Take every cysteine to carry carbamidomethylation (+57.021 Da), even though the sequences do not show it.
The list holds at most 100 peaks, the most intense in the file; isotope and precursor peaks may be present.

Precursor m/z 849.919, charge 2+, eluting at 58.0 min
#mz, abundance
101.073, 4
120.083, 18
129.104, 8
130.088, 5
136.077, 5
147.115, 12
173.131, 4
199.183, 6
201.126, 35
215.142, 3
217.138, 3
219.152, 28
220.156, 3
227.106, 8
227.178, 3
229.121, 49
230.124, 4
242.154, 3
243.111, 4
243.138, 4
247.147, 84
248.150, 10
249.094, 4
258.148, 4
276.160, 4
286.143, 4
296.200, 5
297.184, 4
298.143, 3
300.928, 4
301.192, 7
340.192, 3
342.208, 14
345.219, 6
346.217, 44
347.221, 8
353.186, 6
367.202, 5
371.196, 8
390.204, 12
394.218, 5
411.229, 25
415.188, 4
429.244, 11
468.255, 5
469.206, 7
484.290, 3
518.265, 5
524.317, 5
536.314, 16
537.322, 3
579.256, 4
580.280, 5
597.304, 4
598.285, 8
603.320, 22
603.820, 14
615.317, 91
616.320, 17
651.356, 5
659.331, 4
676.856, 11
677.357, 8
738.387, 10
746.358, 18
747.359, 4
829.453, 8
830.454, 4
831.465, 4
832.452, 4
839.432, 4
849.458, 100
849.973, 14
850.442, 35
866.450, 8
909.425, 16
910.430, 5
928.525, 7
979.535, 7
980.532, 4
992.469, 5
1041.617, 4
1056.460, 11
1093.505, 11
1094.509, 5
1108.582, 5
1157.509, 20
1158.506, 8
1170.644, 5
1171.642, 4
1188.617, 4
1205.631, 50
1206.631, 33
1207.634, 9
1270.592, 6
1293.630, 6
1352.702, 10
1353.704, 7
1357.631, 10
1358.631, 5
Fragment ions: y1+ 147.115, y2+ 276.160, y3+ 390.204, y4+ 518.265, y5+ 615.317, y6+ 746.358, y7+ 909.425, y8+ 1056.460, y9+ 1157.509, y9++ 579.256, y10+ 1270.592, y11+ 1357.631, b2+ 229.121, b3+ 342.208, b4+ 429.244, y1-H2O+ 129.104, y1-NH3+ 130.088, y2-H2O+ 258.148, y5-H2O+ 597.304, y5-NH3+ 598.285, y8-CH4SO+ 992.469, y9-CH4SO+ 1093.505, y11-CH4SO+ 1293.630, b4-H2O+ 411.229, b5-H2O+ 524.317, a2+ 201.126, imm. Q 101.073, imm. Y 136.077, b2+ isotope 230.124, y5+ isotope 616.320, y6+ isotope 747.359, y7+ isotope 910.430, y9-CH4SO+ isotope 1094.509, y9+ isotope 1158.506, y11+ isotope 1358.631
Proposed peptide: DLLSLTM[Oxidation]YMPQNEK (prob. 0.99)
Molecular formula: C73H119N17O25S2; Calculated monoisotopic mass: 1697.8004 Da; Share of listed intensity explained: 38%; Cleavages seen: 12 of 13; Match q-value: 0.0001; Organism: Carnobacterium maltaromaticum; Neutral mass: 1697.823 Da; Order not fixed by the main ion series: D1-L2
Probable second peptide in the scan: VGEEIEIVGINEAPTK, 2+, precursor 849.46. Ions: b3+ 286.143, y3+ 345.219, b4+ 415.188, y8+ 829.453, y9+ 928.525, y11+ 1170.644, b13+ 1353.704

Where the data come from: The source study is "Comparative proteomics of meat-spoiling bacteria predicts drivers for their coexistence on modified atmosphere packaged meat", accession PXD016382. Digestion: trypsin. Setup: Q Exactive HF-X, HCD.